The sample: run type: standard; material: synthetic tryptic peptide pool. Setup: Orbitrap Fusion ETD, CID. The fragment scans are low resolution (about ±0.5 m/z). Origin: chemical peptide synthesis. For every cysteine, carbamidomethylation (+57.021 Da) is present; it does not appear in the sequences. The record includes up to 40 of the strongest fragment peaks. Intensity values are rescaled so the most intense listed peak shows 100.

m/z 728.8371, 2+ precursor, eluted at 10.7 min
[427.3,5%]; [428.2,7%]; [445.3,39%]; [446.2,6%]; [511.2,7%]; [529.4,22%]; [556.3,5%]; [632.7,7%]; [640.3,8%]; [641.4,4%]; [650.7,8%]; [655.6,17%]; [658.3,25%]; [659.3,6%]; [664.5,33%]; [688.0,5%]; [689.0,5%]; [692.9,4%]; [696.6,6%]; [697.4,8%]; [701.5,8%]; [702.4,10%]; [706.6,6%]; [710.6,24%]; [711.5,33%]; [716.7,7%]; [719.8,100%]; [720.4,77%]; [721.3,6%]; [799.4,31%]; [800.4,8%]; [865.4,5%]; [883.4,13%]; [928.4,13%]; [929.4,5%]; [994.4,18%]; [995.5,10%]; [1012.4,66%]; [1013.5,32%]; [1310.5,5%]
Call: EQRDEPQEPSNK [confident, 99%]
Elemental formula: C58H93N19O25; Calculated mass: 1455.6590 Da; Precursor mass error: +0.4 ppm; Explained intensity: 68%; Bonds covered: 7 of 11; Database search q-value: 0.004; Precursor neutral mass: 1455.660 Da; Specificity: one end was not made by the enzyme; Residues whose order the peaks leave open: Q2-D4, P9-N11
Explained peaks: 445.3 = y_4, 702.4 = y_6, 799.4 = y_7, 928.4 = y_8, 664.5 = y_11++, 529.4 = b_4, 658.3 = b_5, 883.4 = b_7, 1012.4 = b_8, 1310.5 = b_11, 427.3 = y_4-H2O, 428.2 = y_4-NH3, 556.3 = y_5-H2O, 511.2 = b_4-H2O, 640.3 = b_5-H2O, 865.4 = b_7-H2O, 994.4 = b_8-H2O, 719.8 = prec-H2O++, 446.2 = y_4 13C, 659.3 = b_5 13C, 800.4 = y_7 13C, 929.4 = y_8 13C, 995.5 = b_8-H2O 13C, 1013.5 = b_8 13C